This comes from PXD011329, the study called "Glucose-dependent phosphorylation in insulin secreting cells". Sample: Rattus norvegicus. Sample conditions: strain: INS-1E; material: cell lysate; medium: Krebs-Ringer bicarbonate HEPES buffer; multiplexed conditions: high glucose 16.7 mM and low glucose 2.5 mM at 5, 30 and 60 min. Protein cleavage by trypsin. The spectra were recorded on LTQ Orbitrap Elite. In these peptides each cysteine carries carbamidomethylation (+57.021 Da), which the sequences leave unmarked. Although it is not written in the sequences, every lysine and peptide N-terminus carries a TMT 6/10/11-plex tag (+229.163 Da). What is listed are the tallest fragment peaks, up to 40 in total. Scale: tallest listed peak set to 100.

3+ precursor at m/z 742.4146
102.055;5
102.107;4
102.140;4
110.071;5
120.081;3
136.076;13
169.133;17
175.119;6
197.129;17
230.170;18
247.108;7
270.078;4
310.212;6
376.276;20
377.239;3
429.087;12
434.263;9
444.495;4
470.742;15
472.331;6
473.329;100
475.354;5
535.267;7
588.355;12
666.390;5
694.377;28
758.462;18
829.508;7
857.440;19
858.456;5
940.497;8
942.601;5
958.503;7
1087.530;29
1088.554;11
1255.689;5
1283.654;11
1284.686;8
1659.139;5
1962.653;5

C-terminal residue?
Lysine, written K.

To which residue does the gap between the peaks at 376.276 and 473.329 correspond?
The spacing comes out at 97.053. That corresponds to proline (P), residue mass 97.053.

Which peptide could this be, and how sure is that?
FGPYYTEPVIAGLDPK, high, 99%

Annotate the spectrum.
y1+ +K at 376.28 | y2+ +P at 473.33 | y3+ +D at 588.36 | y5+ +GL at 758.46 | b1+ +F at 377.24 | b2+ +G at 434.26 | b4+ +PY at 694.38 | b5+ +Y at 857.44 | b7+ +TE at 1087.53 | b9+ +PV at 1283.65 | int PV-CO at 169.13 | int PV at 197.13 | int PVI at 310.21 | E immonium at 102.06 | F immonium at 120.08 | Y immonium at 136.08 | intact tag at 230.17

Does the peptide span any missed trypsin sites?
No missed cleavages.

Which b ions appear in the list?
b1, b2, b4, b5, b7 and b9.

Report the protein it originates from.
Proteasome subunit beta type-3 (Psmb3, P40112), residues 100 to 115 (shared; other genes: 1).